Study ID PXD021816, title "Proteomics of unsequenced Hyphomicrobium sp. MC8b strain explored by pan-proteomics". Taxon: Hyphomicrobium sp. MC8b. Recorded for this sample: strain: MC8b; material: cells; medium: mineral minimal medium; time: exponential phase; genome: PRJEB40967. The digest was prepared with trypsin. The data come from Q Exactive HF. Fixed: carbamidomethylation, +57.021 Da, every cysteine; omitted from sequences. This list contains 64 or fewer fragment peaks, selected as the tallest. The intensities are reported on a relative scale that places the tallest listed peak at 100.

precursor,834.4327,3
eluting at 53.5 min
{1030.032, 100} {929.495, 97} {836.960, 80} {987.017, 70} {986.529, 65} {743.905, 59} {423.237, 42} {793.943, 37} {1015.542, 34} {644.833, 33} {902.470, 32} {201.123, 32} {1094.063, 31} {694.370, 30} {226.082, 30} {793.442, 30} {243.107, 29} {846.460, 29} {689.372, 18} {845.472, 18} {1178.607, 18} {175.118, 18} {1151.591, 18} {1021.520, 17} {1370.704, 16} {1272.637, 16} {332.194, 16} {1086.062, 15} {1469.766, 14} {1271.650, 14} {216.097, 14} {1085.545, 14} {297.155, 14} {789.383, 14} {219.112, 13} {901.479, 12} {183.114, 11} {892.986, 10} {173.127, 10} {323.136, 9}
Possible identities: {"VTNQSNGQSVVVTINDRGPFVGGR": 0.99}
Modified residues: none
Calculated monoisotopic mass: 2500.2782 Da
Protein match: Endolytic peptidoglycan transglycosylase RlpA (rlpA, A0A1I7N001)
Location: 109-132
Order not fixed by the main ion series: V1-T2, G7-Q8, T13-D16, G18-G23
Fragment ions: a2 (173.127) | y1 (175.118) | b2-H2O (183.114) | b2 (201.123) | int(TN) (216.097) | int(NQ) (243.107) | b3-H2O (297.155) | y8 2+ (423.237) | y12 2+ (644.833) | y7 (689.372) | y13 2+ (694.370) | y14 2+ (743.905) | y15 2+ (793.442) | y15 2+ isotope (793.943) | y16 2+ (836.960) | y8 (845.472) | y18 2+ (929.495) | y19 2+ (986.529) | y20-NH3 2+ (1021.520) | y20 2+ (1030.032) | y21-NH3 2+ (1085.545) | y21 2+ (1094.063) | y12-NH3 (1271.650) | y13-NH3 (1370.704) | y14-NH3 (1469.766)